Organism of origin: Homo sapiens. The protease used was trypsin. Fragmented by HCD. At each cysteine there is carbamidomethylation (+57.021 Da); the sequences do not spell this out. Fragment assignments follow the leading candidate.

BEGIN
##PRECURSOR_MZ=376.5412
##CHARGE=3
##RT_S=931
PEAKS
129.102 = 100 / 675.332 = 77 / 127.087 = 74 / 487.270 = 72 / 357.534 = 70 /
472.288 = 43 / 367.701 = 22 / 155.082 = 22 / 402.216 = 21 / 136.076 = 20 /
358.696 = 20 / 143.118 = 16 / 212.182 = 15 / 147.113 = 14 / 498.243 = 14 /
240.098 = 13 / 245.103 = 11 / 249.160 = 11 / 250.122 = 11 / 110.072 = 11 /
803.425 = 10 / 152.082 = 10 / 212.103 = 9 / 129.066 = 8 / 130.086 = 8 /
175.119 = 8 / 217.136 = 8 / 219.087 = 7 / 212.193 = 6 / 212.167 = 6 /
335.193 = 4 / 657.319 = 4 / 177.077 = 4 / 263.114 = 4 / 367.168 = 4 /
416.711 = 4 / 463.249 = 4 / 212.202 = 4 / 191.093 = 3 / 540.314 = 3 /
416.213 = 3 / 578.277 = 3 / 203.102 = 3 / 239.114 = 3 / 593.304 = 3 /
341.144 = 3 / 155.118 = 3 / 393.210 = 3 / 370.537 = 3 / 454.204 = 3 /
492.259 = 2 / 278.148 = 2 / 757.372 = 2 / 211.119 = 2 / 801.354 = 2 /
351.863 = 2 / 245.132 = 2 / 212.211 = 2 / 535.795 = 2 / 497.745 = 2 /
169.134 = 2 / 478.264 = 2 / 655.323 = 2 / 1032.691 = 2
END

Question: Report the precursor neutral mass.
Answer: Mass (neutral) 1126.602 Da, computed as (m/z − 1.00728) × 3.

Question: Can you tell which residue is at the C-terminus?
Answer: K, lysine.

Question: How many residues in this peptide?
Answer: Length: 11 residues.

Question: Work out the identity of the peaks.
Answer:
y1	147.113
y3	335.193
y4	463.249
y5	578.277
y6	675.332
y7	803.425
y7^2	402.216
y9^2	487.270
y10^2	535.795
y10^3	357.534
b2	155.082
b3	212.103
y1-18	129.102
y1-17	130.086
y6-18	657.319
y7-18^2	393.210
y9-18^2	478.264
a2	127.087
precursor-18^3	370.537
internal PN(deam)Q	341.144

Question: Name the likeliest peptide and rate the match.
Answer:
- GPGIKPN(deam)QTSK (95%)
- GPGIKPNQ(deam)TSK (5%)